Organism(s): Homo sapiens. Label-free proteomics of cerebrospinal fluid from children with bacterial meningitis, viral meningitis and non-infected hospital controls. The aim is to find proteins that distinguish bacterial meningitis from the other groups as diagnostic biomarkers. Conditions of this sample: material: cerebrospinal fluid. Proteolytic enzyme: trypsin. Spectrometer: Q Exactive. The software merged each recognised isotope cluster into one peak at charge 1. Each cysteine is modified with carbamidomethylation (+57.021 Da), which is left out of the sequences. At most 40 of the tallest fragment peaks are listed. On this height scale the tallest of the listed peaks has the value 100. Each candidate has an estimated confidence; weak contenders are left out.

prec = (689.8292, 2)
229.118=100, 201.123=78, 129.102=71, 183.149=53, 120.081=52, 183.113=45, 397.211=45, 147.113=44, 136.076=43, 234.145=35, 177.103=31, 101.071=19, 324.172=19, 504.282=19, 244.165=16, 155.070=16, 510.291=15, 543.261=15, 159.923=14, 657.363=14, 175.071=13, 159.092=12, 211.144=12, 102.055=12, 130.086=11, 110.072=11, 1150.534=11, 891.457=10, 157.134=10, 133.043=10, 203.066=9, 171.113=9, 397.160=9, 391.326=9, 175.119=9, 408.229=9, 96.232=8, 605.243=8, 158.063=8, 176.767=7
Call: LDSDGSFFLYSK
Match probability: 0.99
Modified residues: none; Mass error: -1.0 ppm; Matched intensity: 60%; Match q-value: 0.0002; Termini: one end was not made by the enzyme; Order taken from the database: L1-D2, S3-G5, S6-F7
Assigned peaks: y1 +K 147.113, y2 +S 234.145, y3 +Y 397.211, y4 +L 510.291, y5 +F 657.363, y7 +SF 891.457, y10 +SDG 1150.534, b2 +LD 229.118, y1-H2O 129.102, y1-NH3 130.086, a2 201.123, int. DS-CO 175.071, int. DS 203.066, int. FFL 408.229, immonium F 120.081, immonium Y 136.076